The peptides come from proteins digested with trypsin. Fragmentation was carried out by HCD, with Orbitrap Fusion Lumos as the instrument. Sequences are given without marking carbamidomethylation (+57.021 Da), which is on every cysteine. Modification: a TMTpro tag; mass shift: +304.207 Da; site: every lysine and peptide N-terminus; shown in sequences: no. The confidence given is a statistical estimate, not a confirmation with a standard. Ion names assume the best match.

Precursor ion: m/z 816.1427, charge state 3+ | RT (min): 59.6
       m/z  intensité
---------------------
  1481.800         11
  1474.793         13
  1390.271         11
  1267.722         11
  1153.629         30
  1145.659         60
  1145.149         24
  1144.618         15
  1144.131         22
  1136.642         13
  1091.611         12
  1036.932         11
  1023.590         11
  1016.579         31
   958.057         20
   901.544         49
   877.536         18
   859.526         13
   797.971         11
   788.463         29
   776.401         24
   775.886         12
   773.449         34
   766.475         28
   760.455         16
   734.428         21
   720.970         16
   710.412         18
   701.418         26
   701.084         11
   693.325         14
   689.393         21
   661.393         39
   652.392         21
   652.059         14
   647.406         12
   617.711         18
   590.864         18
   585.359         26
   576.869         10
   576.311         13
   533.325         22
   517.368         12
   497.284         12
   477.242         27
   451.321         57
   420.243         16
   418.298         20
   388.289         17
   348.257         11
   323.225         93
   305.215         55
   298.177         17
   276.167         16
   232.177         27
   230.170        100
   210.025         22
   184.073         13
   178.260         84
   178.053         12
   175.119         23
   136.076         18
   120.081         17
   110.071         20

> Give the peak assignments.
{"y_1": 175.119, "y_2": 276.167, "y_5": 477.242, "y_6": 576.311, "y_7": 689.393, "y_8": 788.463, "y_9": 901.544, "y_10": 1016.579, "y_11": 1153.629, "y_14": 1481.800, "b_1": 418.298, "b_2": 533.325, "b_5^2+": 590.864, "b_6^2+": 647.406, "b_8^2+": 773.449, "imm. H": 110.071, "whole tag": 305.215}

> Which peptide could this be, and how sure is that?
#1 LDKSQIHDIVLVGGSTR	90%

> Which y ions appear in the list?
y1, y2, y5, y6, y7, y8, y9, y10, y11 and y14.

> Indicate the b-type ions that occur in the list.
b1, b2, b5, b6 and b8.

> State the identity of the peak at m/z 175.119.
The signal at m/z 175.119 is annotated y_1: the last residue (R), charge 1+.

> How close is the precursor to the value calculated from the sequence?
Computed m/z 816.1473, giving -5.6 ppm error.